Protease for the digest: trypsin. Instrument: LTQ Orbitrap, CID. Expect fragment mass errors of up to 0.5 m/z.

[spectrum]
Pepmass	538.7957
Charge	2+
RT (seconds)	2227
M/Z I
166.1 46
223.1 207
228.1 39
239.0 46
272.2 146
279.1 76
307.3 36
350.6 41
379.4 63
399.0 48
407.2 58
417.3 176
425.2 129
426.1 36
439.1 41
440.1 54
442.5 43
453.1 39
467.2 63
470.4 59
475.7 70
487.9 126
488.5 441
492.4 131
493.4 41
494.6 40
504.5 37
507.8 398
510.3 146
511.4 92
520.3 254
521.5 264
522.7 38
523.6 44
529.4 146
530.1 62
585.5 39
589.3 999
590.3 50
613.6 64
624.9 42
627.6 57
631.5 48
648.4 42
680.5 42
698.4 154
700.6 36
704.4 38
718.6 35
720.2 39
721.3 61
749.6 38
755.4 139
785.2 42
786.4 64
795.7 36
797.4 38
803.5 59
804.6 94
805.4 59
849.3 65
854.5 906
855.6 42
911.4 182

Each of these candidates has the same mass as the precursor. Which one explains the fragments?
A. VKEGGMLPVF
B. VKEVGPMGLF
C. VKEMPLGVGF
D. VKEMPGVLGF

Best fit: C
Matching b and y ions: 7 for A, 7 for B, 14 for C and 11 for D.

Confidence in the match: 0.99
Fragment annotation: y1 at 166.1, y2 at 223.1, y5 at 492.4, y6 at 589.3, y8 at 849.3, b2 at 228.1, b6 at 698.4, b7 at 755.4, b8 at 854.5, b9 at 911.4, y5 iso1 at 493.4, y6 iso1 at 590.3, b8 iso1 at 855.6